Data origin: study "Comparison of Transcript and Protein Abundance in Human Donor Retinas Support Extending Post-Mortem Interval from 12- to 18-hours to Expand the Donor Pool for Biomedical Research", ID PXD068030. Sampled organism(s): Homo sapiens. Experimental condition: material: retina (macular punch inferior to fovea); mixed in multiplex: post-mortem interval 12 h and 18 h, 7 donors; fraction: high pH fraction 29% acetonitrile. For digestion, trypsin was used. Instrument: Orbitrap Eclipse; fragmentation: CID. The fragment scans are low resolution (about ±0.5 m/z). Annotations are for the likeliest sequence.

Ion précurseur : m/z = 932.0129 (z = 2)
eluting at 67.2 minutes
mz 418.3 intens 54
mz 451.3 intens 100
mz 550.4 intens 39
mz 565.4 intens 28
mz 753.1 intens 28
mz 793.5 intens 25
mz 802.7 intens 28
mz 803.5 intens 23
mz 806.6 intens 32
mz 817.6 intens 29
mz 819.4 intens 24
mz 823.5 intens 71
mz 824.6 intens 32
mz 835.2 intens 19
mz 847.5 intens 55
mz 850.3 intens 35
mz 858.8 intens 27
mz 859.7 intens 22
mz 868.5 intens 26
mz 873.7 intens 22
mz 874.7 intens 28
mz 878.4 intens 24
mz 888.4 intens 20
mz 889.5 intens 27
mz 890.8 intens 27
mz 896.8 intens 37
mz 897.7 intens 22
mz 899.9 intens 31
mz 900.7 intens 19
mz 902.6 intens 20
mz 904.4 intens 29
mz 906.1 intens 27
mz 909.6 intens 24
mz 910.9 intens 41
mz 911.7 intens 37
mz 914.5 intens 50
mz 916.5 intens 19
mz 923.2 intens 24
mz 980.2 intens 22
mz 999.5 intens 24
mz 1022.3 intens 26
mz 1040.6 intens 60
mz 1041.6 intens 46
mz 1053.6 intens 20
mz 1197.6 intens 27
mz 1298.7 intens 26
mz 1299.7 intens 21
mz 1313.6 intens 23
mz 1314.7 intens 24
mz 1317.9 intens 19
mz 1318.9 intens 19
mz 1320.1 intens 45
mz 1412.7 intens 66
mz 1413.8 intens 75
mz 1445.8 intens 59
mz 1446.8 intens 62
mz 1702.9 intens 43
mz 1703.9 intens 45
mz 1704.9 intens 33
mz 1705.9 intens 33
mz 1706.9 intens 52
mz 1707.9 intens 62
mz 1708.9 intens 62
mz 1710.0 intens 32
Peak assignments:
| m/z | ion |
|---|---|
| 451.3 | y(1) +K[TMTpro] |
| 550.4 | y(2) +V |
| 823.5 | y(4) +C[Carbamidomethyl]L |
| 1053.6 | y(6) +DD |
| 1197.6 | y(8) +GS |
| 1298.7 | y(9) +T |
| 1445.8 | y(10) +F |
| 418.3 | b(1) +[TMTpro]-I |
| 565.4 | b(2) +F |
| 1040.6 | b(7) |
| 1313.6 | b(9) +C[Carbamidomethyl]L |
| 1412.7 | b(10) +V |
| 923.2 | precursor-H2O(2+) |
| 824.6 | y(4) 13C |
| 1041.6 | b(7) 13C |
| 1299.7 | y(9) 13C |
| 1314.7 | b(9) 13C |
| 1446.8 | y(10) 13C |
Ranked matches:
1. [TMTpro]-IFTGSDDC[Carbamidomethyl]LVK[TMTpro] (99%)
PTMs: a TMTpro tag on the N-terminus, carbamidomethylation on C8 and a TMTpro tag on K11 | Formula: C70[13C]14H137N15[15N]4O25S | Monoisotopic mass: 1862.0105 Da | Mass error: +0.4 ppm | Matched intensity: 35% | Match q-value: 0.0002 | Order not fixed by the main ion series: G4-S5, C8-L9